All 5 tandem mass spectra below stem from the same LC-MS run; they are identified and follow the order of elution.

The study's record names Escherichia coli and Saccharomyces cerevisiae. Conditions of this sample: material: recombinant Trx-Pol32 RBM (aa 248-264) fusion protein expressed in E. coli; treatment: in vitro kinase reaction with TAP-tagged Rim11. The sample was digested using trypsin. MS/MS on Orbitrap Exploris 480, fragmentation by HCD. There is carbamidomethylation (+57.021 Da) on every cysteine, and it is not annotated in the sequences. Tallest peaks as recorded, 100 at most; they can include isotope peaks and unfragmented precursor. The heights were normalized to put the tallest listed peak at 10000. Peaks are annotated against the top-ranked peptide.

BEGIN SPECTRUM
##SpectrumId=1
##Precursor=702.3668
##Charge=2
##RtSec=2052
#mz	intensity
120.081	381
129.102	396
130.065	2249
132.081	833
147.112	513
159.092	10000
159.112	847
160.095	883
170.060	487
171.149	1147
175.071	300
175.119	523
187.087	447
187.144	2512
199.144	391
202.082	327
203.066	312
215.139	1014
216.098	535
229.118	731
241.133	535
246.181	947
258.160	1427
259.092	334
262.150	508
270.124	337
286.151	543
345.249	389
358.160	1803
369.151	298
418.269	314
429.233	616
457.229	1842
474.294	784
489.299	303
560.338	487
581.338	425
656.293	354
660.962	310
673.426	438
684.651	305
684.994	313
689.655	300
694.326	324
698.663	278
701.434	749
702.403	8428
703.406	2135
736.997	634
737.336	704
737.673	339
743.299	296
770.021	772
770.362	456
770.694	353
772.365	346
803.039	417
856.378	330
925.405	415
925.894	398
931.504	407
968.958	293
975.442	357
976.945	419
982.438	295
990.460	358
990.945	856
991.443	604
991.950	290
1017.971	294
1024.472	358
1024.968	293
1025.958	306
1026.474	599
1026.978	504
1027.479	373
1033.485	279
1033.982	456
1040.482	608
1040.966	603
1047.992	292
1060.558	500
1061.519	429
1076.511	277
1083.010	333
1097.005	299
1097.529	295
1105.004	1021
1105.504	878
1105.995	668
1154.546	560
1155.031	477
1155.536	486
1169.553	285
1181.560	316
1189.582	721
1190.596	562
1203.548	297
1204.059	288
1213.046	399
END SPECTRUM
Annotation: 147.11 [y1+], 418.27 [y4+], 489.30 [y5+], 560.34 [y6+], 673.43 [y7+], 931.50 [y9+], 1060.56 [y10+], 1189.58 [y11+], 215.14 [b2+], 129.10 [y1-H2O+], 187.14 [a2+], 1190.60 [y11+ 13C]
Call: TLEEEEIAATVAK
Confidence in the match: probable, 90%
Matched intensity: 11%
Cleavages seen: 8 of 12
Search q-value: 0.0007
Protein's organism: Escherichia coli

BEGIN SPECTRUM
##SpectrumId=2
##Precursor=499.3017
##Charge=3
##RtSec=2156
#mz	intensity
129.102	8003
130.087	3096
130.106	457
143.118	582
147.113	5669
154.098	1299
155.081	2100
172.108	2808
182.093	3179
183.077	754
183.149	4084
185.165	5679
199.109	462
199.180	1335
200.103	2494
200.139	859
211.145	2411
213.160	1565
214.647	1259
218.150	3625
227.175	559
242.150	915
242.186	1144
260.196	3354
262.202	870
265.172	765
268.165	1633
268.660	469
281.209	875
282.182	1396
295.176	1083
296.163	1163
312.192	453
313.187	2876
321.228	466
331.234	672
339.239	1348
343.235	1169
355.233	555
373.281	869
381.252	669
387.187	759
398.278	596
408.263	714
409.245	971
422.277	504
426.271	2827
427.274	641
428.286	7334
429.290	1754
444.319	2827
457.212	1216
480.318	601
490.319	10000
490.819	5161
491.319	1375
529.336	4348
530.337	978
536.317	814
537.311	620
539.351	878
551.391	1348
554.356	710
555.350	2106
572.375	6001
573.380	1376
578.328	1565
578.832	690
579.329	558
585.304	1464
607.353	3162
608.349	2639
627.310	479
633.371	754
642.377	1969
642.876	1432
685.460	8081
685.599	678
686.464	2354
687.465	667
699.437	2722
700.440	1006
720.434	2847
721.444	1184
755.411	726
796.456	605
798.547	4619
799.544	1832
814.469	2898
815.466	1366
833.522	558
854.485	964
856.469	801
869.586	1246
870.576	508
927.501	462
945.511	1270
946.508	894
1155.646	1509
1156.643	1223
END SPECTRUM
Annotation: 147.11 [y1+], 218.15 [y2+], 331.23 [y3+], 428.29 [y4+], 214.65 [y4++], 529.34 [y5+], 265.17 [y5++], 699.44 [y7+], 814.47 [y8+], 945.51 [y9+], 1155.65 [y11+], 578.33 [y11++], 642.38 [y12++], 213.16 [b2+], 551.39 [b5+], 854.49 [b8+], 129.10 [y1-H2O+], 130.09 [y1-NH3+], 200.14 [y2-H2O+], 796.46 [y8-H2O+], 927.50 [y9-H2O+], 633.37 [y12-H2O++], 211.15 [b4-NH3++], 185.17 [a2+], 282.18 [PIA internal], 312.19 [LTP internal], 339.24 [IKP internal], 387.19 [DGLT internal], 457.21 [PIMD internal], 130.11 [y1-H2O+ 13C], 429.29 [y4+ 13C], 530.34 [y5+ 13C], 578.83 [y11++ 13C], 579.33 [y11++ 13C2], 642.88 [y12++ 13C], 700.44 [y7+ 13C], 815.47 [y8+ 13C], 946.51 [y9+ 13C], 1156.64 [y11+ 13C]
Call: VIKPIMDGLTPIAK
Confidence in the match: secure, 99%
Matched intensity: 41%
Cleavages seen: 11 of 13
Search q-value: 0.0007
Protein's organism: Escherichia coli
Likely interfering peptide: QAIIQAIIK, 2+, precursor 499.32. Ions: 200.10 [b2+], 260.20 [y2+], 313.19 [b3+], 373.28 [y3+], 426.27 [b4+], 444.32 [y4+], 572.38 [y5+], 685.46 [y6+], 798.55 [y7+], 869.59 [y8+]

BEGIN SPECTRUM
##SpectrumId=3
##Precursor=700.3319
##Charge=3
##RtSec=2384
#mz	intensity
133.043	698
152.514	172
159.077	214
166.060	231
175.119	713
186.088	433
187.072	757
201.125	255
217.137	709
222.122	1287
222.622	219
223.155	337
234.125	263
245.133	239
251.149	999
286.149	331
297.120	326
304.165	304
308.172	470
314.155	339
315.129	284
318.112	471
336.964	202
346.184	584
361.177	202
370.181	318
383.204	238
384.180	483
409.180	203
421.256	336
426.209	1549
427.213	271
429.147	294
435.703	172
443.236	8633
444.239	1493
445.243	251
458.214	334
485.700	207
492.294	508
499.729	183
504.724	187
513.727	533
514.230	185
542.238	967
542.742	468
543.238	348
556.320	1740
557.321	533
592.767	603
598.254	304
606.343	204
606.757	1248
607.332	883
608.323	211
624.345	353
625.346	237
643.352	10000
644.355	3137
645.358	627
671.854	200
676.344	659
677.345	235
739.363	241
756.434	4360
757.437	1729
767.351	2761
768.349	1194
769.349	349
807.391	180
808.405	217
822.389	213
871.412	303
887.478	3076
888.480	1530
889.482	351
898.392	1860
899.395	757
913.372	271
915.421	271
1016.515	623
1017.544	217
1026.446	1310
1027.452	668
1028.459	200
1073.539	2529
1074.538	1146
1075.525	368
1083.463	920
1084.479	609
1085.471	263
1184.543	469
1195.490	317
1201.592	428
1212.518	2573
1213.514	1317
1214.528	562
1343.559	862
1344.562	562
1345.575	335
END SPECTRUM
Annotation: 175.12 [y1+], 346.18 [y3+], 443.24 [y4+], 222.12 [y4++], 556.32 [y5+], 643.35 [y6+], 756.43 [y7+], 887.48 [y8+], 1016.52 [y9+], 1073.54 [y10+], 1201.59 [y11+], 251.15 [b2+], 308.17 [b3+], 421.26 [b4+], 492.29 [b5+], 304.17 [b6++], 767.35 [b7+], 384.18 [b7++], 898.39 [b8+], 1026.45 [b9+], 513.73 [b9++], 1083.46 [b10+], 542.24 [b10++], 1212.52 [b11+], 606.76 [b11++], 1343.56 [b12+], 426.21 [y4-NH3+], 504.72 [b9-H2O++], 1195.49 [b11-NH3+], 598.25 [b11-NH3++], 223.16 [a2+], 159.08 [AD-CO internal], 186.09 [QG internal], 187.07 [AD internal], 201.13 [IS internal], 217.14 [MI-CO internal], 245.13 [MI internal], 297.12 [QGE-H2O internal], 315.13 [QGE internal], 318.11 [GEM internal], 133.04 [imm C(cam)], 222.62 [y4++ 13C], 427.21 [y4-NH3+ 13C], 444.24 [y4+ 13C], 445.24 [y4+ 13C2], 514.23 [b9++ 13C], 542.74 [b10++ 13C], 557.32 [y5+ 13C], 644.36 [y6+ 13C], 645.36 [y6+ 13C2], 757.44 [y7+ 13C], 768.35 [b7+ 13C], 769.35 [b7+ 13C2], 888.48 [y8+ 13C], 889.48 [y8+ 13C2], 899.40 [b8+ 13C], 1027.45 [b9+ 13C], 1028.46 [b9+ 13C2], 1074.54 [y10+ 13C], 1213.51 [b11+ 13C], 1214.53 [b11+ 13C2], 1344.56 [b12+ 13C], 1345.58 [b12+ 13C2]
Call: IHGLADCMQGEMISLPGNR
Confidence in the match: secure, 99%
Matched intensity: 87%
Cleavages seen: 16 of 18
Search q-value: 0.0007
Protein's organism: Escherichia coli

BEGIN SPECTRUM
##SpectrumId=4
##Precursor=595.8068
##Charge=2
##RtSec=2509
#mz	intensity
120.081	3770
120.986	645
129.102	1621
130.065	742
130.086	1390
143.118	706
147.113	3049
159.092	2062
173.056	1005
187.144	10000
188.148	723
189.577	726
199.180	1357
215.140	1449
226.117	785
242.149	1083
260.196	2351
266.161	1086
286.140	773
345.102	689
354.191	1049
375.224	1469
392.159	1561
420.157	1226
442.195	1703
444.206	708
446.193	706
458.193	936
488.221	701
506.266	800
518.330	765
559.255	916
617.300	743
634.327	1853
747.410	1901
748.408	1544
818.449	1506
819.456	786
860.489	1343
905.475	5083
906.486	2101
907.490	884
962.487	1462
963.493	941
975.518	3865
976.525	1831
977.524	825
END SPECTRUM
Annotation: 147.11 [y1+], 260.20 [y2+], 375.22 [y3+], 506.27 [y4+], 634.33 [y5+], 747.41 [y6+], 818.45 [y7+], 905.48 [y8+], 173.06 [b2+], 286.14 [b3+], 444.21 [b5+], 129.10 [y1-H2O+], 130.09 [y1-NH3+], 617.30 [y5-NH3+], 488.22 [LQMD internal], 748.41 [y6+ 13C], 819.46 [y7+ 13C], 906.49 [y8+ 13C], 907.49 [y8+ 13C2]
Call: DGISALQMDIK
Confidence in the match: secure, 99%
Matched intensity: 40%
Cleavages seen: 9 of 10
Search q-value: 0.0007
Protein's organism: Escherichia coli

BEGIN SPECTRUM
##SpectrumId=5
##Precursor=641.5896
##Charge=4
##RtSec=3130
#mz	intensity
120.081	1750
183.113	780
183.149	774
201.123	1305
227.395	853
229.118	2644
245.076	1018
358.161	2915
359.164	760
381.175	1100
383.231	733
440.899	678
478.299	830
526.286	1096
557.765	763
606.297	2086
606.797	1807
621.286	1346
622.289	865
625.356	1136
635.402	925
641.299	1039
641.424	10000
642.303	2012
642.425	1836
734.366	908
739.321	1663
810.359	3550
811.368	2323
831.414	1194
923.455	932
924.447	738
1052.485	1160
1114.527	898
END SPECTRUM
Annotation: 621.29 [y5+], 734.37 [y6+], 831.41 [y7+], 1114.53 [y10+], 557.77 [y10++], 606.30 [y11++], 478.30 [b5+], 381.18 [PPGE internal], 120.08 [imm F], 606.80 [y11++ 13C], 622.29 [y5+ 13C]
Call: ILPPGSFASIGQALPPGEPLSTEER
Confidence in the match: probable, 90%
Matched intensity: 25%
Cleavages seen: 6 of 24
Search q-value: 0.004
Protein's organism: Escherichia coli